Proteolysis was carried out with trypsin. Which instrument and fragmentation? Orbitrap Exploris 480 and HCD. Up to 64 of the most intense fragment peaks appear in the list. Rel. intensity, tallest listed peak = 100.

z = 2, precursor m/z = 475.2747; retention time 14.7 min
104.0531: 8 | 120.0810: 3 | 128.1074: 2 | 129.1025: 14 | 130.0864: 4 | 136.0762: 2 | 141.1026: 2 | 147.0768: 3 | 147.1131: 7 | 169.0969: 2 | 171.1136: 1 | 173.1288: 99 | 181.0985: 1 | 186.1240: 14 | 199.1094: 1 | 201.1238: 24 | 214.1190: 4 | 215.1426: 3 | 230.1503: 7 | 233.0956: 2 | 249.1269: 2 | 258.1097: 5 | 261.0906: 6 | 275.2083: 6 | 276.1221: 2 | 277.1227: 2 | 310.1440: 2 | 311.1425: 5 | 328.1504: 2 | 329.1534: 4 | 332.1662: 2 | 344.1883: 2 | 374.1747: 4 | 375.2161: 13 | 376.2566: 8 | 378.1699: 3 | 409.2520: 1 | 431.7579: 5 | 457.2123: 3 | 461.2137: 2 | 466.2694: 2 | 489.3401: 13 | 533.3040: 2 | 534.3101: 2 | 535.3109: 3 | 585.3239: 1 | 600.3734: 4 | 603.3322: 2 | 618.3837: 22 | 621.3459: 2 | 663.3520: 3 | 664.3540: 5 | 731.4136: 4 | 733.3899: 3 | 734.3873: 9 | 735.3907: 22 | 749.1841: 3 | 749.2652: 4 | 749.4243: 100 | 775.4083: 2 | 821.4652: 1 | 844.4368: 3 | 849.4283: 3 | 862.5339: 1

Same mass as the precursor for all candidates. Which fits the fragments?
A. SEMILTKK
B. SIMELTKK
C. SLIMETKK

Option B, SIMELTKK. How many b and y ions does each candidate match? 6 for A, 10 for B and 7 for C.

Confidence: 0.99
Matched peaks: 147.1131 (y1 +K), 275.2083 (y2 +K), 376.2566 (y3 +T), 489.3401 (y4 +L), 618.3837 (y5 +E), 749.4243 (y6 +M), 375.2161 (y6(2+)), 431.7579 (y7(2+) +I), 201.1238 (b2 +SI), 332.1662 (b3 +M), 129.1025 (y1-18), 130.0864 (y1-17), 600.3734 (y5-18), 731.4136 (y6-18), 173.1288 (a2), 466.2694 (precursor-18(2+)), 230.1503 (internal-TK), 233.0956 (internal-ME-28), 261.0906 (internal-ME), 374.1747 (internal-IME), 104.0531 (imm M)